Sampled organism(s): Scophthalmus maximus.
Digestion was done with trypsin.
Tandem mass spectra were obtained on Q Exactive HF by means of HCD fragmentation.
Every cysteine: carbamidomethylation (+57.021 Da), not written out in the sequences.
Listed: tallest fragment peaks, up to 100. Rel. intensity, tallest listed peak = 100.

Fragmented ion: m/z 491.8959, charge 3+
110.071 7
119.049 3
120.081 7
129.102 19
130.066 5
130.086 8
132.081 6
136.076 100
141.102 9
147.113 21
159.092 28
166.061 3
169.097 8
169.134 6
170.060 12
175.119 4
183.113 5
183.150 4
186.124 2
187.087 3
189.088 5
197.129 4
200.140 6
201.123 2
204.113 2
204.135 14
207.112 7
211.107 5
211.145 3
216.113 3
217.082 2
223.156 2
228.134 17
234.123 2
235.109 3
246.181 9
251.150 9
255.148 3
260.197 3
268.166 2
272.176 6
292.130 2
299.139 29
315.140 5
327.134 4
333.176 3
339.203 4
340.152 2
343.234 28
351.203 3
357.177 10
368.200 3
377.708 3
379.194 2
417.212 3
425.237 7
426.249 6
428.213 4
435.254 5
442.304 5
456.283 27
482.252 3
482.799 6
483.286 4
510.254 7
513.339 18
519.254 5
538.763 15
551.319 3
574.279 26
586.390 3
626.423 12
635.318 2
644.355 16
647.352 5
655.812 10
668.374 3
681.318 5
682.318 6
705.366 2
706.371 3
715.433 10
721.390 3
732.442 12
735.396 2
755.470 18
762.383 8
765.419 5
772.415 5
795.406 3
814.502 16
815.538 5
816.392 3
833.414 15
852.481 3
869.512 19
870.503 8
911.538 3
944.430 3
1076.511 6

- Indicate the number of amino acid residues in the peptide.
  Number of residues: 12.

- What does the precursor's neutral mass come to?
  The calculation (m/z − 1.00728) × 3 returns 1472.666 Da.

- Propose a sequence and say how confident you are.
  YYAGWADKWEGK (0.99)

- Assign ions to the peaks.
  y1-H2O 129.102 | y1-NH3 130.086 | imm. Y 136.076 | y1 147.113 | imm. W 159.092 | y2-H2O 186.124 | y2 204.135 | int. YAG 292.130 | a2 299.139 | b2 327.134 | y3 333.176 | y7++ 417.212 | y8++ 510.254 | y4 519.254 | y9++ 538.763 | y10++ 574.279 | y5 647.352 | y11++ 655.812 | y6 762.383 | y7-NH3 816.392 | y7 833.414 | y9 1076.511
Likely also present: INEIAVPVK, charge 2, m/z 491.80; its peaks: b2 228.134 | y2 246.181 | y3 343.234 | b3 357.177 | y4 442.304 | y5 513.339 | y6 626.423 | y7 755.470 | y8 869.512